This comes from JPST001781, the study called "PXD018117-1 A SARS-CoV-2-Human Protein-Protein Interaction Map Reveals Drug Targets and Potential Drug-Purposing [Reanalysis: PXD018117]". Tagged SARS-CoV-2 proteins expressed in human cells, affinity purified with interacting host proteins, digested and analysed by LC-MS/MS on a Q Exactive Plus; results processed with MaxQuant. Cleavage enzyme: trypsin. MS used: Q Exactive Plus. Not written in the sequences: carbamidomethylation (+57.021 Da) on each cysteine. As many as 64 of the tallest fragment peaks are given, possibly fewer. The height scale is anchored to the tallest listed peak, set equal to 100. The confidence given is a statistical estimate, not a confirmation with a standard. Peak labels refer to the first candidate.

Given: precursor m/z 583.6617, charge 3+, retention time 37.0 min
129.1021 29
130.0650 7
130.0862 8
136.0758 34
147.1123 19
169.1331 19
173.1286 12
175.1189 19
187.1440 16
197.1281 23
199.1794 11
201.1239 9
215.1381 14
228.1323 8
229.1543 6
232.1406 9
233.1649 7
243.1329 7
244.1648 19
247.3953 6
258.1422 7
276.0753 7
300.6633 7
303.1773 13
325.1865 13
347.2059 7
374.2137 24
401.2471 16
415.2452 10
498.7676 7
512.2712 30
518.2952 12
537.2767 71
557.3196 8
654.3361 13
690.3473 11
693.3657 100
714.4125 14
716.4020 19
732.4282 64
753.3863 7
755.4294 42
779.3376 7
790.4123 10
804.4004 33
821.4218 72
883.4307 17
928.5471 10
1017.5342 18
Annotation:
ion	m/z
y1 +R	175.1189
y2 +G	232.1406
y3 +A	303.1773
y4 +A	374.2137
y5 +Y	537.2767
y7 +GV	693.3657
y8 +Q	821.4218
y10 +PV	1017.5342
b2 +TL	215.1381
b6	732.4282
b7++ +P	415.2452
b8 +V	928.5471
b10++ +QG	557.3196
y8-NH3	804.4004
b2-H2O	197.1281
b6-H2O	714.4125
a2	187.1440
VQ internal	228.1323
KE internal	258.1422
PVQ internal	325.1865
LKEF internal	518.2952
Y immonium	136.0758
Top hit: TLKEFIPVQGVYAAGR
Confidence: high, 99%
Modifications: none; Error: +0.7 ppm; Matched intensity: 62%; Backbone bonds with an ion: 11 of 15; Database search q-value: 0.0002; Observed mass: 1747.963 Da; Order taken from the database: T1-L2, K3-I6